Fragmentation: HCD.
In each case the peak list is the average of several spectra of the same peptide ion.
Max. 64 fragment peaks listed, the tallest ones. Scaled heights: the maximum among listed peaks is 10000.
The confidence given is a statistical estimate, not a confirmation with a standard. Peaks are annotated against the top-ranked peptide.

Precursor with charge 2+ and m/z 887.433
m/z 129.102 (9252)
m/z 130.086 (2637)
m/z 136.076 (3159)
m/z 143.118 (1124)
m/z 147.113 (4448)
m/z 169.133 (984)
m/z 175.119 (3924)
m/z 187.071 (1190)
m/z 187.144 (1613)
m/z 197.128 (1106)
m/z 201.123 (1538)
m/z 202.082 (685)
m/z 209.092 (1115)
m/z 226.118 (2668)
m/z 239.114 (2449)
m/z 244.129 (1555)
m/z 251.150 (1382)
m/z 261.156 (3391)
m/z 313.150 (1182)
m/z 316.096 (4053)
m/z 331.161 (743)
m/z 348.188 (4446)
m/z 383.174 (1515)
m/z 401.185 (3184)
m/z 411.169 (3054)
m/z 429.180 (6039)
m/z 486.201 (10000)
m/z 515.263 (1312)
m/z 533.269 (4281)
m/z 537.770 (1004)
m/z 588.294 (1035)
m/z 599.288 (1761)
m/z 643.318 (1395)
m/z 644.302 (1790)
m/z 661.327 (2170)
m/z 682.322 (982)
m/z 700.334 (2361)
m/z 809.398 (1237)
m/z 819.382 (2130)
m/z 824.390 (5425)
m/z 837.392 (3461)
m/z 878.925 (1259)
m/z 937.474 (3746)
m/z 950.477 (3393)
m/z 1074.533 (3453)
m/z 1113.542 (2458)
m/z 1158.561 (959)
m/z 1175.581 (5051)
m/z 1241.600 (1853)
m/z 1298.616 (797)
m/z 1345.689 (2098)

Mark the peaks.
147.113 -> y1 +K; 261.156 -> y2 +N; 348.188 -> y3 +S; 533.269 -> y5 +GQ; 661.327 -> y6 +Q; 824.390 -> y7 +Y; 937.474 -> y8 +L; 1074.533 -> y9 +H; 537.770 -> y9++; 1175.581 -> y10 +T; 588.294 -> y10++; 1345.689 -> y12 +GI; 316.096 -> b3 +C[+39.9949]AT; 429.180 -> b4 +L; 486.201 -> b5 +G; 599.288 -> b6 +I; 700.334 -> b7 +T; 837.392 -> b8 +H; 950.477 -> b9 +L; 1113.542 -> b10 +Y; 1241.600 -> b11 +Q; 1298.616 -> b12 +G; 129.102 -> y1-H2O; 130.086 -> y1-NH3; 244.129 -> y2-NH3; 331.161 -> y3-NH3; 643.318 -> y6-H2O; 644.302 -> y6-NH3; 1158.561 -> y10-NH3; 411.169 -> b4-H2O; 682.322 -> b7-H2O; 819.382 -> b8-H2O; 401.185 -> a4; 809.398 -> a8; 878.925 -> p-NH3++; 202.082 -> int SN; 239.114 -> int TH; 251.150 -> int HL; 515.263 -> int THLY; 136.076 -> imm. Y

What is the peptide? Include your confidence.
C[+39.9949]ATLGITHLYQGQSNK (firm, 99%)